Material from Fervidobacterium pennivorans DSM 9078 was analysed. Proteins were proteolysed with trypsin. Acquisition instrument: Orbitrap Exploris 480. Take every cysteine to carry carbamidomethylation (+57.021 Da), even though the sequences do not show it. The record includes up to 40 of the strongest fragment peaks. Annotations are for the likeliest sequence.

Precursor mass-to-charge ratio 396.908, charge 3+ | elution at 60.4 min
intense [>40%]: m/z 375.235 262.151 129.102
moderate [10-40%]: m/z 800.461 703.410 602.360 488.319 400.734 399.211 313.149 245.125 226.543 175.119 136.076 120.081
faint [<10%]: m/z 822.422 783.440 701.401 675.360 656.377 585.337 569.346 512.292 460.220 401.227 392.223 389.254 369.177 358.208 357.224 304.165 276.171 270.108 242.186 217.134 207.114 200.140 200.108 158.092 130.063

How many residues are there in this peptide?
It has 10 residues.

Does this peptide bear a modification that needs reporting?
No, none.

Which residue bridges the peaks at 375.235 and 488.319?
The two peaks differ by 113.084; this matches leucine or isoleucine (L/I), residue mass 113.084.

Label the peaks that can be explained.
175.119 (y1 +R), 262.151 (y2 +S), 375.235 (y3 +L), 488.319 (y4 +I), 602.360 (y5 +N), 703.410 (y6 +T), 800.461 (y7 +P), 400.734 (y7^2), 242.186 (b2 +IK), 389.254 (b3 +F), 701.401 (b6 +PTN), 158.092 (y1-NH3), 245.125 (y2-NH3), 357.224 (y3-H2O), 358.208 (y3-NH3), 585.337 (y5-NH3), 783.440 (y7-NH3), 392.223 (y7-NH3^2), 569.346 (b5-H2O), 276.171 (internal KF), 313.149 (internal PTN), 460.220 (internal FPTN), 120.081 (immonium F)

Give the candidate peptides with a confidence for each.
* IKFPTNILSR, confident

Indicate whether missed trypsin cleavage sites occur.
1: after K2.